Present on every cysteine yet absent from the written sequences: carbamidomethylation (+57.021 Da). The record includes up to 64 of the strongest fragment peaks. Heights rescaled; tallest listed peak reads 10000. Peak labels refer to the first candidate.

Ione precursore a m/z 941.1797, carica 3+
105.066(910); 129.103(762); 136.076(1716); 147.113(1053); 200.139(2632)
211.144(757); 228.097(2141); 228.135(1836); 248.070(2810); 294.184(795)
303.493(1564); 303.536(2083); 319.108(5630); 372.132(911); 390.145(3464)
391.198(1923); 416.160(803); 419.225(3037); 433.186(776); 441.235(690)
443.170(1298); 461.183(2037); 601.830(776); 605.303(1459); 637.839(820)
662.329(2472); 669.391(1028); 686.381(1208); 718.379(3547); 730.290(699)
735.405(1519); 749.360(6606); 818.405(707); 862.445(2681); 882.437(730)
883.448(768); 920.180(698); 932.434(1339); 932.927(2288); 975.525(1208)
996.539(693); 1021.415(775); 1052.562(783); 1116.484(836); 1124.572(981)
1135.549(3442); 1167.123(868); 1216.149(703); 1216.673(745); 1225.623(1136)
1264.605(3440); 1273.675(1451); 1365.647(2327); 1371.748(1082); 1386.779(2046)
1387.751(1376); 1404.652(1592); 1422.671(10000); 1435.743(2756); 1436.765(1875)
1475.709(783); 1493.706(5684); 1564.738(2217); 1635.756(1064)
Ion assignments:
147.113	y1
294.184	y2
735.405	y6
882.437	y7
1124.572	y9
1225.623	y10
1435.743	y12
1052.562	y19^2+
1216.149	y22^2+
228.135	b2
391.198	b3
605.303	b5
718.379	b6
601.830	b11^2+
1273.675	b12
1386.779	b13
129.103	y1-18
1371.748	y12-64
200.139	a2
441.235	internal PLTE
136.076	Y immonium
883.448	y7 13C
Sequences that fit: {"NLYVDLGKVEAALPLTELM(+15.99)PTDKFK": 0.65, "NLYVDLGKVEAALPITELM(+15.99)PTDKFK": 0.35}
Measured neutral mass: 2820.517 Da
Another precursor seems to contribute: SCAAAGTECLISGWGNTK, 2+, precursor 941.93. Ions: b2 248.070, b3 319.108, b4 390.145, y4 419.225, b5 461.183, y6 662.329, y7 749.360, y8 862.445, y9 975.525, b10 1021.415, y11 1264.605, y12 1365.647, y13 1422.671, y14 1493.706, y15 1564.738

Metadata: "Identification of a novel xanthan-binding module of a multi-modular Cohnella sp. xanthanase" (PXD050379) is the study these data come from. The specimen is from Cohnella sp. Cleavage enzyme: trypsin. These are HCD spectra acquired on Q Exactive HF.